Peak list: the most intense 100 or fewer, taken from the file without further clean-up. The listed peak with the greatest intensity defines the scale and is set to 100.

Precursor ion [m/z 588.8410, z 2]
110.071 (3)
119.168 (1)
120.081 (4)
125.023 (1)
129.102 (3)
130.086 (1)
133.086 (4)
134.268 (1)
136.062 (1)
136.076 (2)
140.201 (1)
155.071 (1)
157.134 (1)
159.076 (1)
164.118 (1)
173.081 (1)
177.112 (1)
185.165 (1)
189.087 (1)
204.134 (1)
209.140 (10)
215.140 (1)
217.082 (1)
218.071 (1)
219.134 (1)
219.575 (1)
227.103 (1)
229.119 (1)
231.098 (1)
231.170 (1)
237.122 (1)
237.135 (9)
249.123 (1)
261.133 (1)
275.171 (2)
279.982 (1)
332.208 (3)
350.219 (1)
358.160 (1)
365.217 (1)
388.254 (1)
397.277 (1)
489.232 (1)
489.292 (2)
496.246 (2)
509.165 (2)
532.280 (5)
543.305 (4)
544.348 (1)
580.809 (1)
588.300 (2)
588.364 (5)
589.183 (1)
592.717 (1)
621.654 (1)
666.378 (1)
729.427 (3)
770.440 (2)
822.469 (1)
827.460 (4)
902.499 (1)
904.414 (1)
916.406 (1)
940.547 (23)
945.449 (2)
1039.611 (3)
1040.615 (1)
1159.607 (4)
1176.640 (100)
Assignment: HVIGPEGVLAGK - 0.99
Formula: C53H89N15O15; Theoretical neutral mass: 1175.6663 Da; Precursor error: +1.0 ppm; Bonds covered: 8 of 11; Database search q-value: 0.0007; Source protein: ATP-binding cassette sub-family C member 3 (ABCC3, O15438); Observed mass: 1175.667 Da
Assigned peaks: 110.071 -> imm H; 129.102 -> y1-H2O; 130.086 -> y1-NH3; 204.134 -> y2; 209.140 -> a2; 237.135 -> b2; 275.171 -> y3; 332.208 -> b3-H2O; 350.219 -> b3; 388.254 -> y4; 544.348 -> y6; 770.440 -> y8; 827.460 -> y9; 902.499 -> b9; 940.547 -> y10; 1039.611 -> y11; 1040.615 -> y11 13C

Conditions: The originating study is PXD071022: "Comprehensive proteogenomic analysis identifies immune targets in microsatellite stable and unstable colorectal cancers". The sample was taken from Homo sapiens. Conditions of this sample: material: primary tumor tissue (colon); clinical group: colorectal adenocarcinoma; extract: HLA class I peptides (W6/32 immunoprecipitation). Proteolytic digestion was not part of the sample preparation. MS/MS acquired on Orbitrap Ascend.